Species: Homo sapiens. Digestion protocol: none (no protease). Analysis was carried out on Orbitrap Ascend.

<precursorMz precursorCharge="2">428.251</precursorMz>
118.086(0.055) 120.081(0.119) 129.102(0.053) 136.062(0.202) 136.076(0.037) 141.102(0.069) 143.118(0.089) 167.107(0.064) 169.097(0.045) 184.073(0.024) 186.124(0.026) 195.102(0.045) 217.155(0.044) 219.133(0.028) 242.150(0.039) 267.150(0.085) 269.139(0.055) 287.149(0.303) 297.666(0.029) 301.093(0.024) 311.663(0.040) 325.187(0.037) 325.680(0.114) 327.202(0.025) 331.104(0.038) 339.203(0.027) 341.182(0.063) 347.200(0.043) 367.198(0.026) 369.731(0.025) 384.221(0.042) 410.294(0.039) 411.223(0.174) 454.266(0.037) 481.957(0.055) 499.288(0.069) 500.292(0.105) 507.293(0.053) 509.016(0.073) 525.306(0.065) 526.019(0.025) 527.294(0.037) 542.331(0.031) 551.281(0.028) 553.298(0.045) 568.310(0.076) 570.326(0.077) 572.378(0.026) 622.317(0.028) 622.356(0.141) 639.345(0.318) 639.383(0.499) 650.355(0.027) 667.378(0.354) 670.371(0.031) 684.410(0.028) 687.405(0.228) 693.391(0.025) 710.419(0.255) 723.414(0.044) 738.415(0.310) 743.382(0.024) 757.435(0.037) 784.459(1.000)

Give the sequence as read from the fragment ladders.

The precursor's neutral mass is 854.487 Da, given m/z 428.251 and charge 2+.

y series from the C-terminal end, starting value H2O + H+ (19.018):
y1 118.086: +99.068 = V
y2 217.155: +99.069 = V
y(n) 572.378: +355.223 = a gap, not read here
y(n) 687.405: +115.027 = D
y(n) 784.459: +97.054 = P
Last y ion to MH+: 71.04 = A

b series, reading in from the N-terminus, initial value a proton (1.007):
b2 169.097: +168.090 = possibly A + P
b(n) 525.306: +356.209 = a gap, not read here
b(n) 639.345: +114.039 = N
b(n) 738.415: +99.070 = V
From the last b ion up to MH+ less water: 99.07 = V

The complement of y 572.378 lies 241.18 from b 525.306: possibly K + L/I

Reading, N- to C-terminus: APD[gap 241.18]NVV (unresolved stretches are given as masses).

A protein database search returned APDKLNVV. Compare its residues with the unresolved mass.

KL weighs 241.179, for the gap of 241.18.
The whole peptide comes to 854.486 Da, against 854.487 measured.

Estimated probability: 99%
Ions assigned: 118.086 = y(1), 217.155 = y(2), 572.378 = y(5), 687.405 = y(6), 784.459 = y(7), 169.097 = b(2), 525.306 = b(5), 639.345 = b(6), 738.415 = b(7), 384.221 = y(7)-NH3^2+, 507.293 = b(5)-H2O, 622.317 = b(6)-NH3, 311.663 = b(6)-NH3^2+, 141.102 = a(2), 710.419 = a(7), 327.202 = int LNV, 341.182 = int PDK, 454.266 = int PDKL, 568.310 = int PDKLN, 667.378 = int PDKLNV